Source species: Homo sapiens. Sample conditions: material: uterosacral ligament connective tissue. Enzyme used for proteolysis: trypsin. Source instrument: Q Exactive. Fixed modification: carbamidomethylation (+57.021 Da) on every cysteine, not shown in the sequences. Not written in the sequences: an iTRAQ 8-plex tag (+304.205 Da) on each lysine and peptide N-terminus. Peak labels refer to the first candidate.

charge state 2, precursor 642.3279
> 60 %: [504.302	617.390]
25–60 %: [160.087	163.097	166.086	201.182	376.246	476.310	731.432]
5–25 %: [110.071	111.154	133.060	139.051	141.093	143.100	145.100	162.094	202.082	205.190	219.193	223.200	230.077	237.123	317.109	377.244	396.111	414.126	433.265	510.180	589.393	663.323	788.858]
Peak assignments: 166.086 [y_1]; 237.123 [y_2]; 376.246 [b_1]; 433.265 [b_2]; 504.302 [b_3]; 617.390 [b_4]; 731.432 [b_5]; 476.310 [a_3]; 589.393 [a_4]; 202.082 [int. NS]; 230.077 [int. ND]; 317.109 [int. SND]
Match: AGALNSNDAF (very strong, 99%)
Modifications: only the fixed ones | Chemical formula: C48[13C]7H86N15[15N]O19 | Matched intensity: 59% | Bonds covered: 7 of 9 | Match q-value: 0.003 | Precursor neutral mass: 1282.641 Da